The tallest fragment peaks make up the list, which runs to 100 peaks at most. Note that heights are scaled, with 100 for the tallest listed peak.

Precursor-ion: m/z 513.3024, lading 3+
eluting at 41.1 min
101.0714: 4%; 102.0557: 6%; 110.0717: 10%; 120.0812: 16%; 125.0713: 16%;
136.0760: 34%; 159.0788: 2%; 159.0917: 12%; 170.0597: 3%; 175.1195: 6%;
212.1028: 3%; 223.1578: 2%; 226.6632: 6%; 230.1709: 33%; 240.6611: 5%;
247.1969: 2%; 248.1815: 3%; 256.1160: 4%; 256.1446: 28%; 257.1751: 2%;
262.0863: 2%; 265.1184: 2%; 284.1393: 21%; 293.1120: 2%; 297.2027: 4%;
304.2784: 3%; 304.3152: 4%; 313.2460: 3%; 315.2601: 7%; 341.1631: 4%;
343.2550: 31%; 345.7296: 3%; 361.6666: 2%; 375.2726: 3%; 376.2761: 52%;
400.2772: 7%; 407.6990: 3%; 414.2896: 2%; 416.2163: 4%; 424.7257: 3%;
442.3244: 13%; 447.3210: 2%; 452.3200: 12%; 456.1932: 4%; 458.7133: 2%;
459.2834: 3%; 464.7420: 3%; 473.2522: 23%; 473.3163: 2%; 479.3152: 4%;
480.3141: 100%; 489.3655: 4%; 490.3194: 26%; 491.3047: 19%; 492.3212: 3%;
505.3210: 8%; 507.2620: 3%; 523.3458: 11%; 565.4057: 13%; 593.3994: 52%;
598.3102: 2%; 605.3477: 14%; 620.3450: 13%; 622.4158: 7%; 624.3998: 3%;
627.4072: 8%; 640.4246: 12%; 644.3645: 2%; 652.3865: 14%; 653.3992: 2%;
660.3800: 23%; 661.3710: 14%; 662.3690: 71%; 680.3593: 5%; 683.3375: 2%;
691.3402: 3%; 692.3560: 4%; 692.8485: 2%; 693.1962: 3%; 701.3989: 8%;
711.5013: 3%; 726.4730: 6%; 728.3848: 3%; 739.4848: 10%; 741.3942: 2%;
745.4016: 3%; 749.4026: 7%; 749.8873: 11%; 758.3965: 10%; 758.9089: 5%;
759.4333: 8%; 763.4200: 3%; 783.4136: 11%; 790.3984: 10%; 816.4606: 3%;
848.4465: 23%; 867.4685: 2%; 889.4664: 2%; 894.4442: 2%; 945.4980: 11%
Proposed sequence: (tmt)-LHIPWGDNK(tmt) 99%
Modified residues: a TMT 6/10/11-plex tag on the N-terminus and a TMT 6/10/11-plex tag on K9 | Elemental formula: C66[13C]8H114N16[15N]2O17 | Calculated monoisotopic mass: 1536.8818 Da | Precursor error: +2.3 ppm | Explained intensity: 56% | Bonds covered: 8 of 8 | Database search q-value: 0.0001 | Protein: Guanine nucleotide-binding protein subunit alpha-13 (Gna13, Q6Q7Y5) | Location: 106-114 | Organism: Rattus norvegicus | Observed mass: 1536.885 Da | Stretches of unproven order: none
Fragment matches:
376.2761 → y1
490.3194 → y2
605.3477 → y3
662.3690 → y4
848.4465 → y5
424.7257 → y5++
945.4980 → y6
473.2522 → y6++
343.2550 → b1
480.3141 → b2
240.6611 → b2++
593.3994 → b3
297.2027 → b3++
345.7296 → b4++
416.2163 → y5-NH3++
464.7420 → y6-NH3++
315.2601 → a1
452.3200 → a2
565.4057 → a3
256.1446 → int PW-CO
284.1393 → int PW
341.1631 → int PWG
110.0717 → H immonium
159.0917 → W immonium
230.1709 → whole tag

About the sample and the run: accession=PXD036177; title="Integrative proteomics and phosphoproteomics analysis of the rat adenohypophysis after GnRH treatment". The biological source of the sample is Rattus norvegicus. Recorded for this sample: material: adenohypophysis; multiplexed conditions: negative control and GnRH (gonadorelin) treated. Protease used: trypsin. Fragmentation was carried out by HCD, with Q Exactive HF as the instrument.